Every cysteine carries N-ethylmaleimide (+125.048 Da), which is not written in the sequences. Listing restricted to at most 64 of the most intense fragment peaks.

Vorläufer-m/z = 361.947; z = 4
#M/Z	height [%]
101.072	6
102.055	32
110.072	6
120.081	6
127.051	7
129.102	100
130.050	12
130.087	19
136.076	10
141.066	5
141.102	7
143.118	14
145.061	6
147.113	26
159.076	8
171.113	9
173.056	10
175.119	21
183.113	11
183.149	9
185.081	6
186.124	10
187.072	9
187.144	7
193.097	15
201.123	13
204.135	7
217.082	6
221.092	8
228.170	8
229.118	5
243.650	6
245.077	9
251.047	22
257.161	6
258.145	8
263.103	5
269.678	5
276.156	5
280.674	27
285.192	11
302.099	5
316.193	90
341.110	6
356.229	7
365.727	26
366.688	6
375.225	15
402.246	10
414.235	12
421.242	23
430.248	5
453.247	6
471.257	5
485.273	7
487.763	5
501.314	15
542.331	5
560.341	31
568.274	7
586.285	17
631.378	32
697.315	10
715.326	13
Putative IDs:
* KVGEGDEVAGKVEK (prob. 99%)
PTMs: none; Chemical formula: C61H105N17O23; Calculated monoisotopic mass: 1443.7569 Da; Matched intensity: 75%; Bond coverage: 11 of 13; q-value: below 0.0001; Taxon: Drosophila melanogaster
Peak labels: 147.113 -> y1; 276.156 -> y2; 375.225 -> y3; 560.341 -> y5; 280.674 -> y5^2; 631.378 -> y6; 316.193 -> y6^2; 365.727 -> y7^2; 430.248 -> y8^2; 487.763 -> y9^2; 228.170 -> b2; 285.192 -> b3; 414.235 -> b4; 471.257 -> b5; 586.285 -> b6; 715.326 -> b7; 129.102 -> y1-H2O; 130.087 -> y1-NH3; 258.145 -> y2-H2O; 243.650 -> y4-NH3^2; 542.331 -> y5-H2O; 421.242 -> y8-H2O^2; 453.247 -> b5-H2O; 568.274 -> b6-H2O; 697.315 -> b7-H2O; 143.118 -> VA-CO internal; 145.061 -> GD-CO internal; 159.076 -> GE-CO internal; 171.113 -> VA internal; 173.056 -> GD internal; 186.124 -> GK internal; 187.072 -> GE internal; 201.123 -> EV-CO internal; 217.082 -> DE-CO internal; 229.118 -> EV internal; 245.077 -> DE internal; 257.161 -> AGK internal; 302.099 -> EGD internal; 356.229 -> VAGK internal; 102.055 -> imm. E

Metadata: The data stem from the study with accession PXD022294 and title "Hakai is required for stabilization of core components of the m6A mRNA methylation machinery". This sample is of Drosophila melanogaster origin. Recorded for this sample: strain: S2R+; material: cells; genotype: control knockdown (lacZ dsRNA). The enzyme used for digestion was trypsin. MS instrument: Q Exactive Plus | fragmentation: HCD.